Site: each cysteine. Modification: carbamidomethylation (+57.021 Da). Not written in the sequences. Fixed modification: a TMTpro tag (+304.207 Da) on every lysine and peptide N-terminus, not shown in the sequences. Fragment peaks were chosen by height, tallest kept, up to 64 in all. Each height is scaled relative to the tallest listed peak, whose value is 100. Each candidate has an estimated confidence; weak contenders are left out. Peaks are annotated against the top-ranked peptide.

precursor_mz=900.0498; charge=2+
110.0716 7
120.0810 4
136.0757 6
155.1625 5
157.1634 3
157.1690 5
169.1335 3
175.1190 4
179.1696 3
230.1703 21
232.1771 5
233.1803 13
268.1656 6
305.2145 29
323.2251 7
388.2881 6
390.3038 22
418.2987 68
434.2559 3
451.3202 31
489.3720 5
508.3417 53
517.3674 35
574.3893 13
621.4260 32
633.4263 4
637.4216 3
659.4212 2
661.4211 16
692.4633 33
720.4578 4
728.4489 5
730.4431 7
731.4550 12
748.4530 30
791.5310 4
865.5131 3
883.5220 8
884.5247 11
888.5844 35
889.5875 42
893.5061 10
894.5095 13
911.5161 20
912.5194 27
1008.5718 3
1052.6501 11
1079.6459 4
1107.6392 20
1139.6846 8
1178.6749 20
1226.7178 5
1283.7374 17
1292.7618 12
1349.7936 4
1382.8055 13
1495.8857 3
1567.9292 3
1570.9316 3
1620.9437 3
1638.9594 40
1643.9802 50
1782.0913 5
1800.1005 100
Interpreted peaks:
* 451.3202 = y1 +K
* 508.3417 = y2 +G
* 621.4260 = y3 +L
* 692.4633 = y4 +A
* 791.5310 = y5 +V
* 888.5844 = y6 +P
* 418.2987 = b1 +L
* 517.3674 = b2 +V
* 574.3893 = b3 +G
* 661.4211 = b4 +S
* 748.4530 = b5 +S
* 911.5161 = b6 +Y
* 1008.5718 = b7 +P
* 1107.6392 = b8 +V
* 1178.6749 = b9 +A
* 730.4431 = b5-H2O
* 893.5061 = b6-H2O
* 390.3038 = a1
* 489.3720 = a2
* 633.4263 = a4
* 720.4578 = a5
* 883.5220 = a6
* 1079.6459 = a8
* 268.1656 = int. PVA
* 136.0757 = Imm-Y
* 305.2145 = tag ion
Top hit: LVGSSYPVALGK - 99%
Modifications: only the fixed ones; Elemental formula: C71[13C]14H141N15[15N]4O22; Calculated mass: 1798.0850 Da; Precursor mass error: +0.0 ppm; Matched intensity: 52%; Cleavages seen: 11 of 11; Observed mass: 1798.085 Da

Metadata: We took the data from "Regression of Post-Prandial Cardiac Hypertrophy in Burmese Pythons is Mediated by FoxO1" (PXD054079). The specimen is from Python bivittatus. The sample: material: heart ventricle tissue; mixed: pooled feeding timepoints (TMT multiplex). Proteins were digested with trypsin. MS used: Q Exactive HF-X. Charge deconvolution was applied to those fragments whose charge was readable.